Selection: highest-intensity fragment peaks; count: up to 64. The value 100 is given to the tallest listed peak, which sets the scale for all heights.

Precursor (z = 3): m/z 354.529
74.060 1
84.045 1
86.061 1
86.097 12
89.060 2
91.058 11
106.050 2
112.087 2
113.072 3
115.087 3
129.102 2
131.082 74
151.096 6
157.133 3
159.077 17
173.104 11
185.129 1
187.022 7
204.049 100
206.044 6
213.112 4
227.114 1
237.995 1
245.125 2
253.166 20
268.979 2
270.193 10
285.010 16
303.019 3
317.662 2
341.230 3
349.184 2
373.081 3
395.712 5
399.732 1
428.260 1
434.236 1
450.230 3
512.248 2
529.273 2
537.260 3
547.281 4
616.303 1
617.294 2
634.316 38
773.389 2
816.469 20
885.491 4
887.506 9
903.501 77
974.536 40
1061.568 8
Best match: SALRPSTSRS, 99%
Modified residues: none
Molecular formula: C42H76N16O16
Calculated monoisotopic mass: 1060.5625 Da
Intensity explained: 57%
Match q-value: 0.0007
Protein match: Vimentin (VIM, P08670)
Species: Homo sapiens
Stretches of unproven order: S8-R9
Fragment annotation: 903.501 y8+ | 131.082 a2+ | 974.536 y9+ | 634.316 y6+ | 159.077 b2+ | 86.097 immonium L/I | 270.193 LR internal | 1061.568 p+ | 395.712 y7++ | 885.491 y8-H2O+ | 341.230 ALR internal | 157.133 AL-CO internal | 537.260 y5+ | 450.230 y4+ | 112.087 immonium R-NH3 | 773.389 y7-NH3+ | 317.662 y6++ | 245.125 y2-NH3+ | 349.184 y3+ | 106.050 y1+ | 617.294 y6-NH3+ | 529.273 PSTSR internal | 185.129 AL internal | 428.260 b4+ | 616.303 y6-H2O+ | 74.060 immonium T

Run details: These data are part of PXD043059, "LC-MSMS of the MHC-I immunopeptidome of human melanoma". The biological material was derived from Homo sapiens. Sample conditions: extract: MHC class I immunoprecipitated peptides. Protease: none. The instrument was orbitrap.